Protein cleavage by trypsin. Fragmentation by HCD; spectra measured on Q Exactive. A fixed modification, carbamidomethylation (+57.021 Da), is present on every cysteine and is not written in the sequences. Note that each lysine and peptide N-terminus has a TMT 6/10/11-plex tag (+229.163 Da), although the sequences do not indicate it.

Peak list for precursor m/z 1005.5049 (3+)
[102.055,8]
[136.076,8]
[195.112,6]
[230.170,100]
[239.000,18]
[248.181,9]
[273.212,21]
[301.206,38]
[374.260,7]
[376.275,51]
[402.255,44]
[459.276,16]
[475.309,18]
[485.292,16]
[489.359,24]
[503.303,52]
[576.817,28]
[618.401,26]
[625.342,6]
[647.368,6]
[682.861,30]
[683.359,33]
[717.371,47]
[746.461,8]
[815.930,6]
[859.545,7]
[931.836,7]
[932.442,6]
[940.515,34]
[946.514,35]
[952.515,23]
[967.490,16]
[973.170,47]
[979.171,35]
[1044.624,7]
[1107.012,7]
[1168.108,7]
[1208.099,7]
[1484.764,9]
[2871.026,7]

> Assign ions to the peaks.
376.275 (y1); 489.359 (y2); 618.401 (y3); 746.461 (y4); 859.545 (y5); 1044.624 (y7); 301.206 (b1); 402.255 (b2); 503.303 (b3); 576.817 (b9(2+)); 625.342 (b10(2+)); 682.861 (b11(2+)); 485.292 (b3-H2O); 717.371 (b12-H3PO4(2+)); 273.212 (a1); 374.260 (a2); 475.309 (a3); 195.112 (int. PP); 102.055 (imm. E); 136.076 (imm. Y); 230.170 (cleaved tag); 683.359 (b11(2+) isotope)

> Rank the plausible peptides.
ATTPPNQGRPDS(ph)PVY(ph)ANLQELK
Confidence: 99%
Competing matches: none